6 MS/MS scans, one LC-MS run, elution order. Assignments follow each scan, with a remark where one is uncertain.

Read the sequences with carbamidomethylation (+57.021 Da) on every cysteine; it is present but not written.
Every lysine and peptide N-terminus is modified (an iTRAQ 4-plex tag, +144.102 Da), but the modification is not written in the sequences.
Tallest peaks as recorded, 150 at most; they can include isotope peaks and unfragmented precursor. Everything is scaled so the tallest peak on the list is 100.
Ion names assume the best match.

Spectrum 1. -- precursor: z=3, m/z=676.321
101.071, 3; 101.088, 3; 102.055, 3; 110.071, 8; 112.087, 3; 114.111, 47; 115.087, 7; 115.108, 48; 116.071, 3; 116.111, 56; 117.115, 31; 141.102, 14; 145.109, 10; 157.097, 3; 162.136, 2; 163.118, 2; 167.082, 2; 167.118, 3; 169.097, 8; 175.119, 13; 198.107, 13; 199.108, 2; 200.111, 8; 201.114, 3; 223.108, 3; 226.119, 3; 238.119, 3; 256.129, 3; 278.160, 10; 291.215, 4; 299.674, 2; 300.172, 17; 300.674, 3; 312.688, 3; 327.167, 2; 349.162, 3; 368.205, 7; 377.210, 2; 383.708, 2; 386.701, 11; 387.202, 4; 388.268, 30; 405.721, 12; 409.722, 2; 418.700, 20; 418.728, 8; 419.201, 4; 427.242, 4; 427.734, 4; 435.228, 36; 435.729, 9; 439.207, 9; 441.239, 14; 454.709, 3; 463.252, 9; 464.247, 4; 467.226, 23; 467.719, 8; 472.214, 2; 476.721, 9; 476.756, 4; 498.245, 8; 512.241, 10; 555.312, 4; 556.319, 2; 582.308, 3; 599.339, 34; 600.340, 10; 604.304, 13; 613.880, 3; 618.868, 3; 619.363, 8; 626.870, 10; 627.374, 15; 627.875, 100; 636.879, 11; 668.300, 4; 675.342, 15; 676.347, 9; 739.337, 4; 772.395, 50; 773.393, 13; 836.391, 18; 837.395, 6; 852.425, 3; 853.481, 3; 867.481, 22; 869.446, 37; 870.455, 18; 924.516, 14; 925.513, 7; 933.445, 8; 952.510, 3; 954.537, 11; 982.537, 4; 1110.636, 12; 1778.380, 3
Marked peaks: 175.119 y1 +R; 464.247 y4 +TST; 668.300 y6 +GM(+15.99); 739.337 y7 +A; 836.391 y8 +P; 418.700 y8(2+); 933.445 y9 +P; 467.226 y9(2+); 349.162 b4(2+); 476.721 b7(2+) +PTG; 512.241 b8(2+) +A; 604.304 y6-CH4SO; 675.342 y7-CH4SO; 772.395 y8-CH4SO; 386.701 y8-CH4SO(2+); 869.446 y9-CH4SO; 435.228 y9-CH4SO(2+); 599.339 b4-H3PO4; 300.172 b4-H3PO4(2+); 439.207 b6-H2O(2+); 427.734 b7-H3PO4(2+); 467.719 b7-H2O(2+); 463.252 b8-H3PO4(2+); 226.119 internal-PAG; 238.119 internal-PTG-H2O; 256.129 internal-PTG; 327.167 internal-PTGA; 112.087 imm R-NH3; 145.109 intact tag; 114.111 tag reporter; 115.108 tag reporter; 116.111 tag reporter; 117.115 tag reporter; 300.674 b4-H3PO4(2+) 13C; 387.202 y8-CH4SO(2+) 13C; 419.201 y8(2+) 13C; 435.729 y9-CH4SO(2+) 13C; 600.340 b4-H3PO4 13C; 676.347 y7-CH4SO 13C; 773.393 y8-CH4SO 13C; 837.395 y8 13C; 870.455 y9-CH4SO 13C
Top hit: RNTT(+79.97)PTGAAPPAGM(+15.99)TSTR
Match confidence: high
Not ruled out: RNT(+79.97)TPTGAAPPAGM(+15.99)TSTR [very low]
The doubt is over which residue is modified.

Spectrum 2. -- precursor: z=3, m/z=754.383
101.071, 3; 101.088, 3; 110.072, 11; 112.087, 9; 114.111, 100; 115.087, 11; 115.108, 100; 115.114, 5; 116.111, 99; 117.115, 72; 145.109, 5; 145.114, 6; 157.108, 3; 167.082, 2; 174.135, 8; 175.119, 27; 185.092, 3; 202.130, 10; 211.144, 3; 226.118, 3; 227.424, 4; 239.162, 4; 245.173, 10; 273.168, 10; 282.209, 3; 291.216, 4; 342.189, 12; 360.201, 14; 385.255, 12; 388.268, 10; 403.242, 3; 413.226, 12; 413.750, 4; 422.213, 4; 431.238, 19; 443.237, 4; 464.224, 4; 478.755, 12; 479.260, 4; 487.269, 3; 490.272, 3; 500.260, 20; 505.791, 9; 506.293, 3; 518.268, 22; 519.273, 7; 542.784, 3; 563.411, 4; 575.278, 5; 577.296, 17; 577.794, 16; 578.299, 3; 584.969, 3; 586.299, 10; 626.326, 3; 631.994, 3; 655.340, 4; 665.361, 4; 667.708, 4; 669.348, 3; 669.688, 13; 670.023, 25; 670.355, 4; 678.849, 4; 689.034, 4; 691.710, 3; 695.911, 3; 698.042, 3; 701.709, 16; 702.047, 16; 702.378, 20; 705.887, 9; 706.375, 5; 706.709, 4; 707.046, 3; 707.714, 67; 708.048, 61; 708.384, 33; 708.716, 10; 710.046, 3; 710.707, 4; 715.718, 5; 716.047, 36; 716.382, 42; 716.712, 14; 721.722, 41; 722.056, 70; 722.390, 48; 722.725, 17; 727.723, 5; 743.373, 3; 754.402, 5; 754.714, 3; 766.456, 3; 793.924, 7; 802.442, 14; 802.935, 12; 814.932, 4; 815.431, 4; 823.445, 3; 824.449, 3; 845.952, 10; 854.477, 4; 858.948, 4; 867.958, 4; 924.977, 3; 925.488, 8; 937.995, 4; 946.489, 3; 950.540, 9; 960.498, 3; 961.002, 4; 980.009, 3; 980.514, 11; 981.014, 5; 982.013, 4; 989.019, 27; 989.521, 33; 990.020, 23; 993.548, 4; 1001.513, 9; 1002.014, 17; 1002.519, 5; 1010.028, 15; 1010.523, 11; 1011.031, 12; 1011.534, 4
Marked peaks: 175.119 y1 +R; 385.255 y3 +PI; 413.750 y7(2+); 505.791 y9(2+) +PS; 202.130 b1 +G; 273.168 b2 +A; 360.201 b3 +S; 431.238 b4 +A; 518.268 b5 +S; 743.373 b7 +PQ; 478.755 b9(2+) +GR; 542.784 b10(2+) +Q; 157.108 y1-H2O; 993.548 y9-NH3; 823.445 y15-H3PO4(2+); 342.189 b3-H2O; 413.226 b4-H2O; 500.260 b5-H2O; 577.296 b11-H3PO4(2+); 174.135 a1; 245.173 a2; 403.242 a4; 490.272 a5; 721.722 precursor-H3PO4(3+); 626.326 internal-PSPSTR; 101.071 imm Q; 112.087 imm R-NH3; 145.109 intact tag; 114.111 tag reporter; 115.108 tag reporter; 115.114 tag reporter; 116.111 tag reporter; 117.115 tag reporter; 479.260 b9(2+) 13C; 506.293 y9(2+) 13C; 519.273 b5 13C; 577.794 b11-H3PO4(2+) 13C; 578.299 b11-H3PO4(2+) 13C2; 722.056 precursor-H3PO4(3+) 13C; 722.390 precursor-H3PO4(3+) 13C2; 722.725 precursor-H3PO4(3+) 13C3
Top hit: GASASPQGRQS(+79.97)PSPSTRPIR
Match confidence: very high

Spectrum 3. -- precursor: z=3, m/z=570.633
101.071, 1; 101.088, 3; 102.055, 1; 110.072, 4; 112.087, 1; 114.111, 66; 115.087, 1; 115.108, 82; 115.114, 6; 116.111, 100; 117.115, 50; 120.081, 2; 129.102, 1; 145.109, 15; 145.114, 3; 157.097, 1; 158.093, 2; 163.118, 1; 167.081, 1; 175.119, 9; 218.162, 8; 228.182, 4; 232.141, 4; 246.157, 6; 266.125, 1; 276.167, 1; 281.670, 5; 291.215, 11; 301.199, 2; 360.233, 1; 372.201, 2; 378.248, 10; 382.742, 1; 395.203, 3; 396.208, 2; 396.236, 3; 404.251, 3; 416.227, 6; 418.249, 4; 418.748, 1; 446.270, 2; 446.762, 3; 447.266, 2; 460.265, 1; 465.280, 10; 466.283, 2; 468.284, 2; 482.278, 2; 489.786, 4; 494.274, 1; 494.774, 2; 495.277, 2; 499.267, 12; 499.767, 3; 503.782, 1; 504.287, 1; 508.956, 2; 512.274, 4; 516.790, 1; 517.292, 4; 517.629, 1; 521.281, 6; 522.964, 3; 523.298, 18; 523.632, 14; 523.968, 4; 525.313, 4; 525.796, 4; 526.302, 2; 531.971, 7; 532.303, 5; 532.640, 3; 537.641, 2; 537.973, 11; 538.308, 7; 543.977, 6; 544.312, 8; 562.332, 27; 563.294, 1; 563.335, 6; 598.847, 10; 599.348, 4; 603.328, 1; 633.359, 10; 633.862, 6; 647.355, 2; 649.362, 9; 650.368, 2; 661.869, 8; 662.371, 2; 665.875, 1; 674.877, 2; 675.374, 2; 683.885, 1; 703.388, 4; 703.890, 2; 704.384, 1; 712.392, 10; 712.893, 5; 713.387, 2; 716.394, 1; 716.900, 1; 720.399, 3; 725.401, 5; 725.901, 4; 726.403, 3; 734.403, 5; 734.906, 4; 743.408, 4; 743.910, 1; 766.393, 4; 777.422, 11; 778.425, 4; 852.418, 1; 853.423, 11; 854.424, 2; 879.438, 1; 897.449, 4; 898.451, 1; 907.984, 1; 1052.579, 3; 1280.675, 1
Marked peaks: 291.215 y1 +K; 378.248 y2 +S; 465.280 y3 +S; 562.332 y4 +P; 281.670 y4(2+); 649.362 y5 +S; 720.399 y6 +A; 777.422 y7 +G; 525.313 y8(2+) +K; 598.847 y9(2+) +F; 246.157 b1 +T; 360.233 y2-H2O; 447.266 y3-H2O; 633.359 y10-H3PO4(2+); 683.885 y11-H3PO4(2+); 416.227 b3-H3PO4; 563.294 b4-H3PO4; 418.249 b5-H3PO4(2+); 446.762 b6-H3PO4(2+); 482.278 b7-H3PO4(2+); 525.796 b8-H3PO4(2+); 218.162 a1; 537.973 precursor-H3PO4(3+); 120.081 imm F; 145.109 intact tag; 114.111 tag reporter; 115.108 tag reporter; 115.114 tag reporter; 116.111 tag reporter; 117.115 tag reporter; 418.748 b5-H3PO4(2+) 13C; 466.283 y3 13C; 526.302 b8-H3PO4(2+) 13C; 538.308 precursor-H3PO4(3+) 13C; 563.335 y4 13C; 599.348 y9(2+) 13C; 633.862 y10-H3PO4(2+) 13C; 650.368 y5 13C; 778.425 y7 13C
Top hit: TTS(+79.97)FKGASPSSK
Match confidence: moderate
Not ruled out: TT(+79.97)SFKGASPSSK [very low]
The doubt is over which residue is modified.

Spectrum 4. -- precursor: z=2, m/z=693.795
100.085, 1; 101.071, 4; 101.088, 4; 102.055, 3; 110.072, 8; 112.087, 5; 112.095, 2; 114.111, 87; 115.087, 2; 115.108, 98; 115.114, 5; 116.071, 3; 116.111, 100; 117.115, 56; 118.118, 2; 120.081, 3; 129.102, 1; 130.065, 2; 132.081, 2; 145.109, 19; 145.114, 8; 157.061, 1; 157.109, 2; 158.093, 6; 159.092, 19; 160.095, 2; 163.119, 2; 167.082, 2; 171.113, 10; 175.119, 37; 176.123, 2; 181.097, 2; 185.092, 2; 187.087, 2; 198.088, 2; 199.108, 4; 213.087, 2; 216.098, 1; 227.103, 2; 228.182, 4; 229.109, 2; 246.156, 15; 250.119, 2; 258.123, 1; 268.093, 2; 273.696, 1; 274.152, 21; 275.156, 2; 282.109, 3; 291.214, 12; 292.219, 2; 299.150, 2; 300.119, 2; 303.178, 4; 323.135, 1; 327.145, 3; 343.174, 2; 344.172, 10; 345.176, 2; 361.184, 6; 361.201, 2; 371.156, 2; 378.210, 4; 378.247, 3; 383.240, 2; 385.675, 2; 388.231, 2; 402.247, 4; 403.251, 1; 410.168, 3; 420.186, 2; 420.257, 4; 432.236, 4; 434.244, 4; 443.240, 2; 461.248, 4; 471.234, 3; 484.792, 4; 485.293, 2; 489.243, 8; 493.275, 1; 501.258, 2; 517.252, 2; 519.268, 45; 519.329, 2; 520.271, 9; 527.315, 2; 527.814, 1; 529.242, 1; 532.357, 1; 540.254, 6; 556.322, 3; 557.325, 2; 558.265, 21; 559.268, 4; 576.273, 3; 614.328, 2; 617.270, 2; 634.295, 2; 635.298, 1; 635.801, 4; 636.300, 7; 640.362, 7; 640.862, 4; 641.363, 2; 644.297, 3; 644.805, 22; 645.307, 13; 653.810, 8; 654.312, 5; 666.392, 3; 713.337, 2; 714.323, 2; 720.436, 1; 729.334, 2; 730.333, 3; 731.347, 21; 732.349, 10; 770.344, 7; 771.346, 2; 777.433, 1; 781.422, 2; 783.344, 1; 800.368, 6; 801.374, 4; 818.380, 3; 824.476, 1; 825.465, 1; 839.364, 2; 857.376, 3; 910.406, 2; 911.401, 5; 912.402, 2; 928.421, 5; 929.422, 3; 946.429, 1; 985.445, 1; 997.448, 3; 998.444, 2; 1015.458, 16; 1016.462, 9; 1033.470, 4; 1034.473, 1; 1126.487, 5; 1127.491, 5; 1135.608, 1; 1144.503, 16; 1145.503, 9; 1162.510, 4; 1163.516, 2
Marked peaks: 175.119 y1 +R; 361.201 y2 +W; 432.236 y3 +A; 519.268 y4 +S; 634.295 y5 +D; 731.347 y6 +P; 274.152 b1 +E; 361.184 b2 +S; 489.243 b3 +Q; 157.109 y1-H2O; 158.093 y1-NH3; 344.172 y2-NH3; 501.258 y4-H2O; 617.270 y5-NH3; 713.337 y6-H2O; 714.323 y6-NH3; 800.368 y7-H3PO4; 1015.458 y9-H3PO4; 343.174 b2-H2O; 471.234 b3-H2O; 558.265 b4-H3PO4; 770.344 b6-H3PO4; 857.376 b7-H3PO4; 928.421 b8-H3PO4; 246.156 a1; 461.248 a3; 644.805 precursor-H3PO4(2+); 185.092 internal-PD-CO; 198.088 internal-SQ-H2O; 213.087 internal-PD; 216.098 internal-SQ; 258.123 internal-AW; 282.109 internal-PDS-H2O; 300.119 internal-PDS; 371.156 internal-PDSA; 101.071 imm Q; 102.055 imm E; 112.087 imm R-NH3; 159.092 imm W; 145.109 intact tag; 114.111 tag reporter; 115.108 tag reporter; 115.114 tag reporter; 116.111 tag reporter; 117.115 tag reporter; 118.118 tag reporter 13C; 160.095 imm W 13C; 176.123 y1 13C; 275.156 b1 13C; 345.176 y2-NH3 13C; 520.271 y4 13C; 559.268 b4-H3PO4 13C; 635.298 y5 13C; 645.307 precursor-H3PO4(2+) 13C; 732.349 y6 13C; 771.346 b6-H3PO4 13C; 801.374 y7-H3PO4 13C; 929.422 b8-H3PO4 13C; 1016.462 y9-H3PO4 13C
Top hit: ESQS(+79.97)PDSAWR
Match confidence: very high

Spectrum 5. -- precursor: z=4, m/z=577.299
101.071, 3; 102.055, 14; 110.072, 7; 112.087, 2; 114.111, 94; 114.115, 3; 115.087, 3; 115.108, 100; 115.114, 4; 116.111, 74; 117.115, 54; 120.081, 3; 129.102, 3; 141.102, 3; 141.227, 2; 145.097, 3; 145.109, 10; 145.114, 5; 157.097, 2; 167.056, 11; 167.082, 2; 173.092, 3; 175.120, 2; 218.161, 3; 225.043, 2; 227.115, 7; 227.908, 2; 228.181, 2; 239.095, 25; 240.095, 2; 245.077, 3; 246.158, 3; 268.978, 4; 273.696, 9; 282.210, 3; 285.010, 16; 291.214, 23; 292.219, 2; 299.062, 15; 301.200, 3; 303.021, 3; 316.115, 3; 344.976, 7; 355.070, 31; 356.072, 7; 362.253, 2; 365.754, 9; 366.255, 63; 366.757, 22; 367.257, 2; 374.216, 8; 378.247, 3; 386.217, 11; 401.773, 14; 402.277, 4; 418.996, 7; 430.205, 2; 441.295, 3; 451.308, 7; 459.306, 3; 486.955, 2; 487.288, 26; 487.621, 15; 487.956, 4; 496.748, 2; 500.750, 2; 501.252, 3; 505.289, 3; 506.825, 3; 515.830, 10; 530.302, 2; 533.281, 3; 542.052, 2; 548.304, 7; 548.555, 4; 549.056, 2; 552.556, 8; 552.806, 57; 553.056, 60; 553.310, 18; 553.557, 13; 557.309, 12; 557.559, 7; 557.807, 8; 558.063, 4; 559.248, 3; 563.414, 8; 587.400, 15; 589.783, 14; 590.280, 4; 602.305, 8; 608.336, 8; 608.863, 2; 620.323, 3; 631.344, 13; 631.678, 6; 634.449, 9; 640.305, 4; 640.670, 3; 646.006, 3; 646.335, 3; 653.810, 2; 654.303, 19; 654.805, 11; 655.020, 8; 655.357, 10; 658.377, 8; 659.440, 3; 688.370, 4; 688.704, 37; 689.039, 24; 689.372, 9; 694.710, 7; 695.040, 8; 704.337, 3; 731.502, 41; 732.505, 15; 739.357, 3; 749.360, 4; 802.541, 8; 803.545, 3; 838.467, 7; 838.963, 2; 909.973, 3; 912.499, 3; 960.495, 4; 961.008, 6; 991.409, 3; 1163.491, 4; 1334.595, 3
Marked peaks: 291.214 y1 +K; 563.414 y2 +K; 282.210 y2(2+); 634.449 y3 +A; 731.502 y4 +P; 366.255 y4(2+); 802.541 y5 +A; 401.773 y5(2+); 451.308 y6(2+) +V; 515.830 y7(2+) +E; 608.863 y9(2+) +AD; 487.288 y11(3+) +SR; 530.302 y12(3+) +E; 838.467 y13(2+) +S; 608.336 y14(3+) +F; 246.158 b1 +T; 273.696 y2-NH3(2+); 506.825 y7-H2O(2+); 386.217 b3-H3PO4; 533.281 b4-H3PO4; 620.323 b5-H3PO4; 749.360 b6-H3PO4; 496.748 b8-H3PO4(2+); 589.783 b10-H3PO4(2+); 654.303 b11-H3PO4(2+); 739.357 b13-H3PO4(2+); 218.161 a1; 552.806 precursor-H3PO4(4+); 245.077 internal-DE; 316.115 internal-ADE; 430.205 internal-SRAD; 441.295 internal-PAK; 102.055 imm E; 112.087 imm R-NH3; 120.081 imm F; 145.109 intact tag; 114.111 tag reporter; 114.115 tag reporter; 115.108 tag reporter; 115.114 tag reporter; 116.111 tag reporter; 117.115 tag reporter; 292.219 y1 13C; 366.757 y4(2+) 13C; 367.257 y4(2+) 13C2; 402.277 y5(2+) 13C; 487.621 y11(3+) 13C; 487.956 y11(3+) 13C2; 553.056 precursor-H3PO4(4+) 13C; 553.310 precursor-H3PO4(4+) 13C2; 553.557 precursor-H3PO4(4+) 13C3; 590.280 b10-H3PO4(2+) 13C; 654.805 b11-H3PO4(2+) 13C; 732.505 y4 13C; 803.545 y5 13C; 838.963 y13(2+) 13C
Top hit: TAS(+79.97)FSESRADEVAPAKK
Match confidence: high

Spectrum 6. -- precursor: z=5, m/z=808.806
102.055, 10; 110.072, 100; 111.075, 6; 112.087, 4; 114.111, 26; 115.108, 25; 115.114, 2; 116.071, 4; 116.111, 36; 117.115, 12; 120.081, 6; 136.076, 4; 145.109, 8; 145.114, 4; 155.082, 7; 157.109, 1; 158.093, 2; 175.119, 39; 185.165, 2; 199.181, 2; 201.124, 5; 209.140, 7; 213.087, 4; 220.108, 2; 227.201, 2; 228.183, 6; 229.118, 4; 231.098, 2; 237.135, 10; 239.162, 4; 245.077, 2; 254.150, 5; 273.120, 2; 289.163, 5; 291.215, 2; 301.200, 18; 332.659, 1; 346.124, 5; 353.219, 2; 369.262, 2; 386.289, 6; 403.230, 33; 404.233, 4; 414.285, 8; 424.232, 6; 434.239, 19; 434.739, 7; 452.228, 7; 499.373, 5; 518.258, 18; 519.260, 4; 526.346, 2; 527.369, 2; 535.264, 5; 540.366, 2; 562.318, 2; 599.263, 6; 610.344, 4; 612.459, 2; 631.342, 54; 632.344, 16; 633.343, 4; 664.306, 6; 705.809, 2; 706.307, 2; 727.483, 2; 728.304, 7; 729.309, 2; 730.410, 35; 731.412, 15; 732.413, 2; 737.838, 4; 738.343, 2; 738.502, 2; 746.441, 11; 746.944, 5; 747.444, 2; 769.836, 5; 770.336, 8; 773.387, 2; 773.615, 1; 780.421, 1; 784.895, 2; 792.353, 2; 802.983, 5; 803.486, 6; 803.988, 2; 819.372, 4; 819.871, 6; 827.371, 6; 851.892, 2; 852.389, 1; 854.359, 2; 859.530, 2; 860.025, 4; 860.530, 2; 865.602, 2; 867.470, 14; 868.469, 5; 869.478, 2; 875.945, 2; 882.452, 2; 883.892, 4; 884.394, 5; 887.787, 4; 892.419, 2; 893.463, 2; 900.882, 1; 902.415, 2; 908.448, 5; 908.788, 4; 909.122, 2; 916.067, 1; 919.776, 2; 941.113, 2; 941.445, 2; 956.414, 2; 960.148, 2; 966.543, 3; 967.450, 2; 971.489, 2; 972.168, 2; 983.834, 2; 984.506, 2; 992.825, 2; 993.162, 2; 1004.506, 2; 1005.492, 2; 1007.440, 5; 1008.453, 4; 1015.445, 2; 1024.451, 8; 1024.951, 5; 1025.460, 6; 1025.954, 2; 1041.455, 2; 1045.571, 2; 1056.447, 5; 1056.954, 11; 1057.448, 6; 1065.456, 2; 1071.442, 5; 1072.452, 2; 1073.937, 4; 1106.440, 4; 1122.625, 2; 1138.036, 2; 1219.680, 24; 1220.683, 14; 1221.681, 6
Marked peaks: 175.119 y1 +R; 403.230 y3 +ID; 518.258 y4 +D; 631.342 y5 +I; 730.410 y6 +V; 867.470 y7 +H; 434.239 y7(2+); 966.543 y8 +V; 1122.625 y10 +GV; 1219.680 y11 +P; 610.344 y11(2+); 746.441 y12(2+) +K; 802.983 y13(2+) +L; 859.530 y14(2+) +I; 916.067 y15(2+) +L; 289.163 b2 +GS; 452.228 b3 +Y; 599.263 b4 +M(+15.99); 728.304 b5 +E; 827.371 b6 +V; 956.414 b7 +E; 1071.442 b8 +D; 941.113 b21(3+); 157.109 y1-H2O; 158.093 y1-NH3; 273.120 y2-NH3; 535.264 b4-CH4SO; 664.306 b5-CH4SO; 892.419 b7-CH4SO; 1007.440 b8-CH4SO; 705.809 b11-H3PO4(2+); 769.836 b12-H3PO4(2+); 819.372 b13-H3PO4(2+); 883.892 b14-H3PO4(2+); 1056.447 b17-H3PO4(2+); 424.232 a3; 155.082 internal-PG; 201.124 internal-EV-CO; 209.140 internal-VH-CO; 213.087 internal-ET-H2O; 229.118 internal-EV; 231.098 internal-ET; 237.135 internal-VH; 245.077 internal-ED; 254.150 internal-PGV; 346.124 internal-TED; 353.219 internal-PGVV; 386.289 internal-LK; 499.373 internal-ILK; 526.346 internal-KPGV; 540.366 internal-LKPG; 612.459 internal-LILK; 102.055 imm E; 110.072 imm H; 112.087 imm R-NH3; 136.076 imm Y; 145.109 intact tag; 114.111 tag reporter; 115.108 tag reporter; 115.114 tag reporter; 116.111 tag reporter; 117.115 tag reporter; 111.075 imm H 13C; 404.233 y3 13C; 434.739 y7(2+) 13C; 519.260 y4 13C; 632.344 y5 13C; 633.343 y5 13C2; 706.307 b11-H3PO4(2+) 13C; 729.309 b5 13C; 731.412 y6 13C; 732.413 y6 13C2; 746.944 y12(2+) 13C; 747.444 y12(2+) 13C2; 770.336 b12-H3PO4(2+) 13C; 803.486 y13(2+) 13C; 803.988 y13(2+) 13C2; 819.871 b13-H3PO4(2+) 13C; 868.469 y7 13C; 869.478 y7 13C2; 884.394 b14-H3PO4(2+) 13C; 941.445 b21(3+) 13C; 1056.954 b17-H3PO4(2+) 13C; 1057.448 b17-H3PO4(2+) 13C2; 1072.452 b8 13C; 1220.683 y11 13C; 1221.681 y11 13C2
Top hit: GSYM(+15.99)EVEDNRS(+79.97)QVETEDLILKPGVVHVIDIDR
Match confidence: very high

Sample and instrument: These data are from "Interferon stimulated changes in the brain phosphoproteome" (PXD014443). The sample derives from Mus musculus. Experimental condition: material: primary astrocytes; extract: singly phosphorylated peptides; fraction: 2. Peptides were generated by digestion with trypsin. Instrument | Q Exactive.